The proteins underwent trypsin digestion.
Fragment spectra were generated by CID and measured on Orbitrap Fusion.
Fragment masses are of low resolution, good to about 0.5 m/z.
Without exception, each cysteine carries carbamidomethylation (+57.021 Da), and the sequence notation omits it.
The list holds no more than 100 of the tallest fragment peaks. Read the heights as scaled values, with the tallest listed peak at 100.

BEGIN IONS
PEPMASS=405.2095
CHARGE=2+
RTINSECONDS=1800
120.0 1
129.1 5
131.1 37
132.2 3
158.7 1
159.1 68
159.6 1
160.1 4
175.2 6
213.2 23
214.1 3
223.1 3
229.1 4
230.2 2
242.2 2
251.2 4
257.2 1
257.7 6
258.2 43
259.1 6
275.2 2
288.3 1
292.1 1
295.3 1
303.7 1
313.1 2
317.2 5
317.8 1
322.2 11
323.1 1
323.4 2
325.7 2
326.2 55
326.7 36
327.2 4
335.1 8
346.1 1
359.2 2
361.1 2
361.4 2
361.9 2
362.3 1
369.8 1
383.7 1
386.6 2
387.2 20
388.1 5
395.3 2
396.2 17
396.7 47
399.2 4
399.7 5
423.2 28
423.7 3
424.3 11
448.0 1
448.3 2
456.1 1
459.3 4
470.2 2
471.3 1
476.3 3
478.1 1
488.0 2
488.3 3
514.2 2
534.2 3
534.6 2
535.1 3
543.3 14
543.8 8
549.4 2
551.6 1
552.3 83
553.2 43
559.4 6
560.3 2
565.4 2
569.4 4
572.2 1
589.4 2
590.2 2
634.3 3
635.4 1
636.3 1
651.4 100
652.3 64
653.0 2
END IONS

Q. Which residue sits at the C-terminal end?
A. R, that is, arginine.

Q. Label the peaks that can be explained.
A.
175.2  y1
322.2  y2
423.2  y3
552.3  y4
651.4  y5
326.2  y5^2+
159.1  b2
258.2  b3
387.2  b4
488.3  b5
534.2  y4-H2O
634.3  y5-NH3
131.1  a2
396.2  prec-H2O^2+
388.1  b4 iso1
635.4  y5-NH3 iso1

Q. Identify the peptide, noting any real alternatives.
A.
1. SAVETFR (99%)